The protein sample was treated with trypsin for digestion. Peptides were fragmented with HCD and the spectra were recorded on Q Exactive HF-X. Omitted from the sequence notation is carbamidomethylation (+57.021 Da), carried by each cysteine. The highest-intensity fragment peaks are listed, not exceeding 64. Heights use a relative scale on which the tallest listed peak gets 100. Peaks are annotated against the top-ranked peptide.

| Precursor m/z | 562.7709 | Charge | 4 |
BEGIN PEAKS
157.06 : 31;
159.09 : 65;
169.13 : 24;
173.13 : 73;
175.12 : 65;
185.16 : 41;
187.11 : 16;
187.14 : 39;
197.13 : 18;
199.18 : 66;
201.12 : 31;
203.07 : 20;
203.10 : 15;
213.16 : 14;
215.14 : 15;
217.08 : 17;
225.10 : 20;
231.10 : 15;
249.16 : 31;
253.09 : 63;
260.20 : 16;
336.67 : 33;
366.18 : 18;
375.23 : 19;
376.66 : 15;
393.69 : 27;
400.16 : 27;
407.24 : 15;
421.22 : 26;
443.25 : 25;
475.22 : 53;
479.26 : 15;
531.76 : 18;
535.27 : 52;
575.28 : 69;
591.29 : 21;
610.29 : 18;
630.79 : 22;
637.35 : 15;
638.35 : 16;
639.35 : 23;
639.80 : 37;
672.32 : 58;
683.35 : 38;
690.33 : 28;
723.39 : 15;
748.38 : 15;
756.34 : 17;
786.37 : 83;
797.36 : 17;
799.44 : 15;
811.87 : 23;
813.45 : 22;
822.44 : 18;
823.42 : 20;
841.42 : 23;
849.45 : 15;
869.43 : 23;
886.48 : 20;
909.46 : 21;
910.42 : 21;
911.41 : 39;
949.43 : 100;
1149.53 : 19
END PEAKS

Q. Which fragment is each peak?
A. y7 (949.43), y6 (786.37), internal SI-CO (173.13), y9++ (575.28), a2 (199.18), immonium W (159.09), y1 (175.12), internal DH (253.09), y5 (672.32), y7++ (475.22), y4 (535.27), b6 (683.35), y10++ (639.80), y5++ (336.67), internal SI (201.12), y11++ (690.33), y6++ (393.69), internal DHF (400.16), b7 (869.43), y13++ (811.87), y10-H2O++ (630.79), internal DH-CO (225.10), y3 (375.23), y9 (1149.53), y8++ (531.76), internal IDH (366.18), internal ES (217.08), internal TE-CO (203.10), internal TE (231.10), b4 (479.26)

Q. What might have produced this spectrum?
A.
1. LIDHFGWTESIYNHCTVR (prob. 99%)